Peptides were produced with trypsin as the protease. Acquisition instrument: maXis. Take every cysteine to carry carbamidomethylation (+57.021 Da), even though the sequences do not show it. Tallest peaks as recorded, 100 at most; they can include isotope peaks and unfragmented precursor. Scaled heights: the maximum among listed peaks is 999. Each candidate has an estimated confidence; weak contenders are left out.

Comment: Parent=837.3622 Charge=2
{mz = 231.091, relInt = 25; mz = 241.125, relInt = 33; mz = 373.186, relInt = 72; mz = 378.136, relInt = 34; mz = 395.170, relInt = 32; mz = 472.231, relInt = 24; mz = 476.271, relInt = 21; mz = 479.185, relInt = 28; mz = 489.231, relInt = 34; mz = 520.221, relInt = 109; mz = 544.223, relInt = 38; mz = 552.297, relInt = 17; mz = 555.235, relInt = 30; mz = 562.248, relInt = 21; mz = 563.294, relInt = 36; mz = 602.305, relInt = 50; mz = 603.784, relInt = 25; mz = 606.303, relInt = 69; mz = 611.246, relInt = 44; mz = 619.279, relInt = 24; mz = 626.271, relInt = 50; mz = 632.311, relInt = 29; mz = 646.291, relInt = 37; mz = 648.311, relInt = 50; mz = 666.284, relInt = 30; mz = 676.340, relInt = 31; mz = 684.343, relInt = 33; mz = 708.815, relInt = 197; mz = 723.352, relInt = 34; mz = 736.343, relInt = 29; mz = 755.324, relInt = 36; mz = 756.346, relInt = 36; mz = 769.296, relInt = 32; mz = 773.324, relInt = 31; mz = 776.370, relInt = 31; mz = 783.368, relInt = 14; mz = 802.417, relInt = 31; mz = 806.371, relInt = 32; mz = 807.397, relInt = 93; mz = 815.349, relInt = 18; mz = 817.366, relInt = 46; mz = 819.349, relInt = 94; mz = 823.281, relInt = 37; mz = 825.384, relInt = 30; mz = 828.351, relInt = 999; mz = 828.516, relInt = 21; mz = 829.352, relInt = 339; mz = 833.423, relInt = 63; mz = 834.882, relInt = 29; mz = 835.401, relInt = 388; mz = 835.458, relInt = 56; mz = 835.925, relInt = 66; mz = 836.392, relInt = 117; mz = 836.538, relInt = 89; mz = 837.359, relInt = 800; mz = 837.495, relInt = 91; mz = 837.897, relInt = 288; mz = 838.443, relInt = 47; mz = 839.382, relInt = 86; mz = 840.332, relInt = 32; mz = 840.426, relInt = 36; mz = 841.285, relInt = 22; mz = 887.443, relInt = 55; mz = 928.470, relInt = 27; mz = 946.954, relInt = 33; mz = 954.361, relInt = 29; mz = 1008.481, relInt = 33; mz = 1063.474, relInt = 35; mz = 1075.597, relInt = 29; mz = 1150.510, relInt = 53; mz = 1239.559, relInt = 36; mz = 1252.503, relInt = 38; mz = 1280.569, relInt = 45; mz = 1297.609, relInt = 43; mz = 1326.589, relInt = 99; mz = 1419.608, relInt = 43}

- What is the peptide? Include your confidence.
  QEHESDDLSIDEEK, secure

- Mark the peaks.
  {"378.136": "b3-NH3", "395.170": "b3", "520.221": "y4", "611.246": "b5", "626.271": "b11-H2O²⁺", "708.815": "y12²⁺", "773.324": "y13²⁺", "823.281": "b7-H2O", "828.351": "prec-H2O²⁺", "833.423": "y7", "837.359": "prec²⁺", "841.285": "b7", "954.361": "b8", "1063.474": "y9", "1150.510": "y10", "1252.503": "b11-NH3"}
Likely co-fragmented peptide: SSVASSGSTTEAMSVNR [z=2] - y5 606.303, y9 1008.481, y12 1239.559, y13 1326.589